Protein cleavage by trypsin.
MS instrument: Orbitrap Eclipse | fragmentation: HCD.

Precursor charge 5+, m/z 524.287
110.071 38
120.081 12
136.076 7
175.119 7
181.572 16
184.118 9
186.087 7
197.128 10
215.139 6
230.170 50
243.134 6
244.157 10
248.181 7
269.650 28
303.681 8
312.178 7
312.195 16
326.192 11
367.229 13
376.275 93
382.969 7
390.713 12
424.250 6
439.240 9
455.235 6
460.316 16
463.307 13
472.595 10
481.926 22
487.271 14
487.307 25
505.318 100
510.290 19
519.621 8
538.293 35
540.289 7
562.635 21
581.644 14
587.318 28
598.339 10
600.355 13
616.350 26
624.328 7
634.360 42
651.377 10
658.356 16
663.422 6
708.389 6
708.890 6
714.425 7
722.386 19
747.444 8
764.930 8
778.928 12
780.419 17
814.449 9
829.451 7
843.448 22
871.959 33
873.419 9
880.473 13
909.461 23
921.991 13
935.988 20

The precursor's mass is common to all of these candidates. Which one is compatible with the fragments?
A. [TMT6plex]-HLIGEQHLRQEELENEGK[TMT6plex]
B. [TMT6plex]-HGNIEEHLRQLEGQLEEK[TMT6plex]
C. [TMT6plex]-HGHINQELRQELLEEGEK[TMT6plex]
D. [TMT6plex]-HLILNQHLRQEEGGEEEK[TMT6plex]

Candidate B, [TMT6plex]-HGNIEEHLRQLEGQLEEK[TMT6plex].

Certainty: confident
Assigned peaks: 110.071: imm H | 184.118: b1^2 | 186.087: internal-GQ | 215.139: internal-IE-28 | 230.170: cleaved tag | 243.134: internal-IE | 244.157: y2-18^2 | 269.650: b3^2 | 326.192: b4^2 | 367.229: b1 | 376.275: y1 | 390.713: b5^2 | 424.250: b2 | 439.240: b9^3 | 455.235: b6^2 | 481.926: b10^3 | 487.307: y2-18 | 505.318: y2 | 519.621: b11^3 | 538.293: b3 | 562.635: b12^3 | 581.644: b13^3 | 616.350: y3-18 | 624.328: b14^3 | 634.360: y3 | 651.377: b4 | 658.356: b9^2 | 722.386: b10^2 | 747.444: y4 | 778.928: b11^2 | 780.419: b5 | 843.448: b12^2 | 871.959: b13^2 | 909.461: b6 | 935.988: b14^2